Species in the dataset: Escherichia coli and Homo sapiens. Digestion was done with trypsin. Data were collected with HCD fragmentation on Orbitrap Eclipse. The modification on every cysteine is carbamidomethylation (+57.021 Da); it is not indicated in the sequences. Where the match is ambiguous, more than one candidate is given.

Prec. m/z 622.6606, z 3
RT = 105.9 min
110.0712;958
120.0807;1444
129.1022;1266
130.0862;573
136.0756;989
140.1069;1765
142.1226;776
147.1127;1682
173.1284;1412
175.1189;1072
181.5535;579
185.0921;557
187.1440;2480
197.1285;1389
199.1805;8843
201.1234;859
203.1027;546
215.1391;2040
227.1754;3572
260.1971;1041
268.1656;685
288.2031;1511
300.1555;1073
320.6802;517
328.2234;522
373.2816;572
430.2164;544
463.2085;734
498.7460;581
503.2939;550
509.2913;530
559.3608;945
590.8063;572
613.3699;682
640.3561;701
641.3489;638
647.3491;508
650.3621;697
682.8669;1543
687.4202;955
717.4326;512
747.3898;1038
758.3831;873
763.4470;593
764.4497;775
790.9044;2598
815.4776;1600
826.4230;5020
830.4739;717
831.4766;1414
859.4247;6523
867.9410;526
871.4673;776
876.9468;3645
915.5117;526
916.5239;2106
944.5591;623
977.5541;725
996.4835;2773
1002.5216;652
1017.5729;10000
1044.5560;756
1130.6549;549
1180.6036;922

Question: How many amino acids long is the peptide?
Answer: The peptide is 15 residues long.

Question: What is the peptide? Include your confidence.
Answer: ITASEALK(prop)HPWICQR
Estimated probability: 0.90

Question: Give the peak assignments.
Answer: imm(H) = 110.0712, y1 = 175.1189, a2 = 187.1440, b2-H2O = 197.1285, b2 = 215.1391, b3-H2O = 268.1656, y6++ = 430.2164, y3 = 463.2085, y7++ = 498.7460, y8++ = 590.8063, y9++ = 647.3491, y10++ = 682.8669, y11++ = 747.3898, y12++ = 790.9044, y13++ = 826.4230, y6 = 859.4247, y14-H2O++ = 867.9410, y14++ = 876.9468, y7 = 996.4835, y8 = 1180.6036

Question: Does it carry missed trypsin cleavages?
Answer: There are none.